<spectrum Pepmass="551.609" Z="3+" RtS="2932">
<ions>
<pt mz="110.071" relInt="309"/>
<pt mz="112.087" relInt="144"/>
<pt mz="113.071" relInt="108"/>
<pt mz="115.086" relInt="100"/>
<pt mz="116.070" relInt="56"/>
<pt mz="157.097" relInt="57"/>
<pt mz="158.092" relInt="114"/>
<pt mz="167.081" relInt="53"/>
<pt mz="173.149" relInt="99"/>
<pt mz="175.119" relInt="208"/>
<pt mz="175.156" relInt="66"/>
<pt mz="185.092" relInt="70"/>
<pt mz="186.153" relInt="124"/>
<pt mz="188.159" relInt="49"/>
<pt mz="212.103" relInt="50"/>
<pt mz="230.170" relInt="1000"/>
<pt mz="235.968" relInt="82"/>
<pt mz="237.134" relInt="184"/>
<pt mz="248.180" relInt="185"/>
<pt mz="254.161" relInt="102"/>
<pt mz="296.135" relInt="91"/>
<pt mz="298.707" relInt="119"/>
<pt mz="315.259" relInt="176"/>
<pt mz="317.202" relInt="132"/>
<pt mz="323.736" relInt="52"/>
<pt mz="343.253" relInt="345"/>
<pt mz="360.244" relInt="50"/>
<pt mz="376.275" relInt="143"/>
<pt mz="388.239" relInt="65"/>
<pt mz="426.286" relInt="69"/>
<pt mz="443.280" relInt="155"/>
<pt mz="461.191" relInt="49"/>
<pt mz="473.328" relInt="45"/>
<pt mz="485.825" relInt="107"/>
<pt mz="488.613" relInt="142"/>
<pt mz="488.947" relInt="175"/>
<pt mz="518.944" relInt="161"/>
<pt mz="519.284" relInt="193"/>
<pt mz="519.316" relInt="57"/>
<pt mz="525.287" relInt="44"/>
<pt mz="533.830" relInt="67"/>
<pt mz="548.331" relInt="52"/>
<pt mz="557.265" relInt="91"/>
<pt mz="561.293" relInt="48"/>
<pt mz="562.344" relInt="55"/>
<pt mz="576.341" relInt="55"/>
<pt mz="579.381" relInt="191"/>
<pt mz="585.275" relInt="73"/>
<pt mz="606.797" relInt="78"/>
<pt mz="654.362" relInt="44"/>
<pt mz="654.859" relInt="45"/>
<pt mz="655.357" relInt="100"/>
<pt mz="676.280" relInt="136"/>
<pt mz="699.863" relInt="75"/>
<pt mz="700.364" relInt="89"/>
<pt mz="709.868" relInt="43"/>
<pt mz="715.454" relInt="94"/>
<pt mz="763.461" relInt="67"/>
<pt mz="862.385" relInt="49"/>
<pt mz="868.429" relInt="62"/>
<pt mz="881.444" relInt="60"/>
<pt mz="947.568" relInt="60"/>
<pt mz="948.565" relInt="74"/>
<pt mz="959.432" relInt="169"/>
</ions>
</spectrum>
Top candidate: (+229.16)-IPRPSVSQGC(+57.02)S(+79.97)R
Reliability: 0.98
Formula: C62[13C]4H115N21[15N]O23PS
Calculated monoisotopic mass: 1651.8068 Da
Protein: CLIP-associating protein 2 (CLASP2, O75122)
Position in protein: 519-530
Organism: Homo sapiens
Order not fixed by the main ion series: P2-R3, P4-G9, C10-S11
Fragment matches: tag ion = 230.170, b1 = 343.253, y1 = 175.119, b3-NH3 = 579.381, a1 = 315.259, y9-H3PO4 = 959.432, parent-H3PO4^3 = 518.944, R-NH3 immonium = 112.087, y6-H3PO4 = 676.280, b3^2 = 298.707, y1-NH3 = 158.092, y11-H3PO4^2 = 606.797, b7-H2O = 948.565, b5-NH3 = 763.461, b9^2 = 576.341, y8-H3PO4 = 862.385, y4-H3PO4 = 461.191

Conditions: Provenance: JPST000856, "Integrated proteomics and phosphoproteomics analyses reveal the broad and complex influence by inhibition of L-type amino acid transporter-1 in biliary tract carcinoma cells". The sample is from Homo sapiens. Sample conditions: strain: HuCCT1; material: biliary tract cancer cells; extract: IMAC phosphopeptide enrichment. The protease used was trypsin. Spectrometer: Q Exactive.